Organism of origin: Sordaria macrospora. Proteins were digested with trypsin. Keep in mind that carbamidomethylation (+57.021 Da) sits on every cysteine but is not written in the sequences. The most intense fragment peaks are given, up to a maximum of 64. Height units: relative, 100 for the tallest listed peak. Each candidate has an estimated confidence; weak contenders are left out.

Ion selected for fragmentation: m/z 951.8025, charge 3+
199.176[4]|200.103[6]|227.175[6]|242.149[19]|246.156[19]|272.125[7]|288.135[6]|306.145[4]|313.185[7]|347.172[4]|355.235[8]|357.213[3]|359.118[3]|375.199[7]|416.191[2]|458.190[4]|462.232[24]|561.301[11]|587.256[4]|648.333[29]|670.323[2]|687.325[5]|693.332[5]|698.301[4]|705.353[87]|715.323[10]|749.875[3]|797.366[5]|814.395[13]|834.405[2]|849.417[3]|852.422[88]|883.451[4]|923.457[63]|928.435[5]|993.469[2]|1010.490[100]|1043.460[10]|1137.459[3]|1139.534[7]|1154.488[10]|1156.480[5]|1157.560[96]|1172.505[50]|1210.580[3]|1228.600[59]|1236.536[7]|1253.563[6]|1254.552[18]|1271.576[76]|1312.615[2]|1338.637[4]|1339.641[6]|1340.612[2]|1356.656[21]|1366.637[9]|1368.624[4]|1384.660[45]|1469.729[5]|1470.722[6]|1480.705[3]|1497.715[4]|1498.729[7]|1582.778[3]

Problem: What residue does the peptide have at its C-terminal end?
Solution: Residue: arginine (R).

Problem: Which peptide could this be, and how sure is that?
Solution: {"VGDLSNEVNDEVLLQAFSAFGSVSEAR": 0.99}

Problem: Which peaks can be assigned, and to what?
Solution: 246.16 is y2, 375.20 is y3, 462.23 is y4, 561.30 is y5, 648.33 is y6, 705.35 is y7, 852.42 is y8, 923.46 is y9, 1010.49 is y10, 1157.56 is y11, 1228.60 is y12, 1356.66 is y13, 1469.73 is y14, 272.13 is b3, 715.32 is b7, 814.40 is b8, 928.44 is b9, 1043.46 is b10, 1172.51 is b11, 1271.58 is b12, 1384.66 is b13, 834.41 is y8-H2O, 993.47 is y10-NH3, 1210.58 is y12-H2O, 1338.64 is y13-H2O, 1339.64 is y13-NH3, 670.32 is y13-NH3²⁺, 698.30 is b7-NH3, 797.37 is b8-NH3, 1154.49 is b11-H2O, 1253.56 is b12-H2O, 1254.55 is b12-NH3, 1366.64 is b13-H2O, 1480.71 is b14-NH3, 200.10 is internal-QA, 227.18 is internal-LL, 242.15 is internal-LQ, 288.14 is internal-AFS-H2O, 306.15 is internal-AFS, 313.19 is internal-LQA, 347.17 is internal-QAF, 355.24 is internal-LLQ, 359.12 is internal-NDE, 458.19 is internal-EVND, 1470.72 is y14 iso1

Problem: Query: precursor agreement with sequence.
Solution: The expected m/z is 951.8016, making the error +1.0 ppm.